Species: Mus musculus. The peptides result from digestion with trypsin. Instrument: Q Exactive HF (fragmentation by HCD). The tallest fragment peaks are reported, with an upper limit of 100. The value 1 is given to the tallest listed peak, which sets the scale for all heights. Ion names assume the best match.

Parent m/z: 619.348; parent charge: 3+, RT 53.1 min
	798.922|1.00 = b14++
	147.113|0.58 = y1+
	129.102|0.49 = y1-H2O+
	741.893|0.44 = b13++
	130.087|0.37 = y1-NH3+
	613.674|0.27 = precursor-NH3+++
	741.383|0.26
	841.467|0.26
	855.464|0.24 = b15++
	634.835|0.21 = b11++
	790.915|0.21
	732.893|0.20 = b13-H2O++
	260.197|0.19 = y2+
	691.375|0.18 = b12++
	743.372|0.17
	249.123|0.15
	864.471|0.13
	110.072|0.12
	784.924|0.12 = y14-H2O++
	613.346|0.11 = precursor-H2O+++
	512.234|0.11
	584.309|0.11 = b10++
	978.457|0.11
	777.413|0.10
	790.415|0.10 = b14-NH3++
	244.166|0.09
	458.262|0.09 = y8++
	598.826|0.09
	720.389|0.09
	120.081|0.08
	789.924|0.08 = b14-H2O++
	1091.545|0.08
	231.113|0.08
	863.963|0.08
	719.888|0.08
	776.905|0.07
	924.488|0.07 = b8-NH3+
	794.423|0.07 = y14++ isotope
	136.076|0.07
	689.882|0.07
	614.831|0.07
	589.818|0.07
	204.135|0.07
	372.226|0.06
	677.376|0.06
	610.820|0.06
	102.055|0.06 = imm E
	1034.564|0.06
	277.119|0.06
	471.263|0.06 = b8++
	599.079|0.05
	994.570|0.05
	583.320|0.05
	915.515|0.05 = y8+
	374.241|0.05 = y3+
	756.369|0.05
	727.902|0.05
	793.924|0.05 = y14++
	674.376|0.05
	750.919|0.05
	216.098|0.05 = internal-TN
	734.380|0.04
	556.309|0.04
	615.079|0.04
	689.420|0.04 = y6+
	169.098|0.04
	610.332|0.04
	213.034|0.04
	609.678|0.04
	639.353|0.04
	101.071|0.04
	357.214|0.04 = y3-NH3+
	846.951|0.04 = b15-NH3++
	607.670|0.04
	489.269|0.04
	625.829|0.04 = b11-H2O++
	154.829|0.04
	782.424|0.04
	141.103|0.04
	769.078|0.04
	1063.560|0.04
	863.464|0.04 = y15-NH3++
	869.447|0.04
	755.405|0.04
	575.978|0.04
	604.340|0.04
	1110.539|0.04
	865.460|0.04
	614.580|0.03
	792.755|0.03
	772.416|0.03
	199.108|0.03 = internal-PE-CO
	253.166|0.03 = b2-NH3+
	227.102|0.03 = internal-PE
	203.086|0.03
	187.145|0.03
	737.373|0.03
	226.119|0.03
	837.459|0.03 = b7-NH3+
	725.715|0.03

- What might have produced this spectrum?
  LRLEREGSPETLTNLK 0.99

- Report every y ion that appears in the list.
  y1, y2, y3, y6, y8 and y14.

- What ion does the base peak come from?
  You are looking at b14++ at m/z 798.922, which corresponds to the first 14 residues (LRLEREGSPETLTN), charge 2+.

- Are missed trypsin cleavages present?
  2, C-terminal to R2 and R5.

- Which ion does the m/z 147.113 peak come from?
  At m/z 147.113: y1+, corresponding to the last residue (K), charge 1+.